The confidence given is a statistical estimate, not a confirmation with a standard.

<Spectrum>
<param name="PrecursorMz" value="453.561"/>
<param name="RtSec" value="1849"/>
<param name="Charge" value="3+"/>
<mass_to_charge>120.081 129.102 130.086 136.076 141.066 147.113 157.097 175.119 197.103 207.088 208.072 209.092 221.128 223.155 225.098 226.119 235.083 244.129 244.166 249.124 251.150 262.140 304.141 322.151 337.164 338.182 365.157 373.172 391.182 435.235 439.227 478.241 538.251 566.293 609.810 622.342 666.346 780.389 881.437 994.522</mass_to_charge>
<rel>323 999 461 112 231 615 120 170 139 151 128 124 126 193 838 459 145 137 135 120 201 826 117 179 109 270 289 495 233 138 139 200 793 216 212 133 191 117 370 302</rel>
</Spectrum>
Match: [Carbamyl]-PSHLTNKFEDK
Estimated probability: 0.99
Other contenders: n/a
Mods: carbamylation on the N-terminus
Calculated mass: 1357.6626 Da
Share of listed intensity explained: 80%
Bonds covered: 10 of 10
Source protein: Protein disulfide-isomerase A3 (PDIA3, P30101)
Position in protein: 208-218
Protein's organism: Homo sapiens
Order not shown by the fragments: none
Peaks accounted for:
imm. F	120.08
y1-H2O	129.10
y1-NH3	130.09
b1	141.07
y1	147.11
int(SH-CO)	197.10
int(SH-H2O)	207.09
int(HL-CO)	223.16
int(SH)	225.10
y2-H2O	244.13
int(HL)	251.15
y2	262.14
a3	337.16
int(SHL)	338.18
b3	365.16
y3-H2O	373.17
y3	391.18
int(SHLT)	439.23
b4	478.24
y4	538.25
y9^2	566.29
y10^2	609.81
y5	666.35
y6	780.39
y7	881.44
y8	994.52

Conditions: The sample under study is from Homo sapiens. The sample: clinical group: histologically normal; time: adult; material: CD4+ T cells; extract: basic reversed-phase peptide fractionation; method: basic reversed-phase fractionation, LTQ Orbitrap Elite; fraction: 17. Digestion was done with trypsin. Frag. method: HCD.